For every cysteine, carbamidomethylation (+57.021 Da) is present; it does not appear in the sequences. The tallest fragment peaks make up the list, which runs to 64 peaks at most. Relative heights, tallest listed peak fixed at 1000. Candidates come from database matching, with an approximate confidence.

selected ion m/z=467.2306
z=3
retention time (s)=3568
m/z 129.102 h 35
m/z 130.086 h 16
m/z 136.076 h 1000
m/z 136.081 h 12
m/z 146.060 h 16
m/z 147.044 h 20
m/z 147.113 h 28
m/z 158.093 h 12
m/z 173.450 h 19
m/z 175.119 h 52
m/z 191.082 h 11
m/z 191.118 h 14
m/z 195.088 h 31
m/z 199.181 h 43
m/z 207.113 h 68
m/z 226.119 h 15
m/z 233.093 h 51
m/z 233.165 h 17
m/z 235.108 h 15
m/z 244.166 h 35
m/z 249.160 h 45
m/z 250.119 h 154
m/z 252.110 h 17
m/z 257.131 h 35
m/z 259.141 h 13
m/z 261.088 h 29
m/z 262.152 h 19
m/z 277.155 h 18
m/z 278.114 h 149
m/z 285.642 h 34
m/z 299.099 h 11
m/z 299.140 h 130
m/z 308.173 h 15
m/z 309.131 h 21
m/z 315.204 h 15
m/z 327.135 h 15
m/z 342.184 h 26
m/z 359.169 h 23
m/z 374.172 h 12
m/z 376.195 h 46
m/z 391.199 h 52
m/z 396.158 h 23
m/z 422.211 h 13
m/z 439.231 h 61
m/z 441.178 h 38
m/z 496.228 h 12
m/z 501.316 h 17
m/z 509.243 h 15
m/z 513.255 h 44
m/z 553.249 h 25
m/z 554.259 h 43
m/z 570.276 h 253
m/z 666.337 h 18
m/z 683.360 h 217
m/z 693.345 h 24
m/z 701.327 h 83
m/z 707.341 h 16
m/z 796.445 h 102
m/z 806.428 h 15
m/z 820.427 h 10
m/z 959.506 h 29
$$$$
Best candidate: YYNYLIGHNSR
Probability: 99%
Alternatives: -
Elemental formula: C64H90N18O18
Theoretical neutral mass: 1398.6680 Da
Cleavages seen: 9 of 10
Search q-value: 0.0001
Protein match: DegT/DnrJ/EryC1/StrS aminotransferase family protein (degT, D5RFH1)
Location: 257-267
Organism: Fusobacterium nucleatum
Neutral mass: 1398.670 Da
Order not shown by the fragments: none
Identified fragments:
ion	m/z
Y immonium	136.076
y5	570.276
y6	683.360
int YN-CO	250.119
int YN	278.114
a2	299.140
y7	796.445
y1	175.119
int NYL	391.199
y3	376.195
int YL-CO	249.160
y4	513.255
int YNYL	554.259
b3	441.178
y4²⁺	257.131
y5²⁺	285.642
int GH	195.088
y8	959.506
y6²⁺	342.184
y5-NH3	553.249
y3-NH3	359.169
int GHN	309.131
y2	262.152
y6-NH3	666.337
int YL	277.155
int HN	252.110
b2	327.135
int IGH	308.173
y4-NH3	496.228
y1-NH3	158.093

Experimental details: The sample was obtained from Fusobacterium nucleatum subsp. nucleatum ATCC 23726. Conditions of this sample: strain: ATCC 23726; material: cells; genome: NZ_CP028109.1. Protein cleavage by trypsin. MS/MS on Orbitrap Fusion, fragmentation by HCD.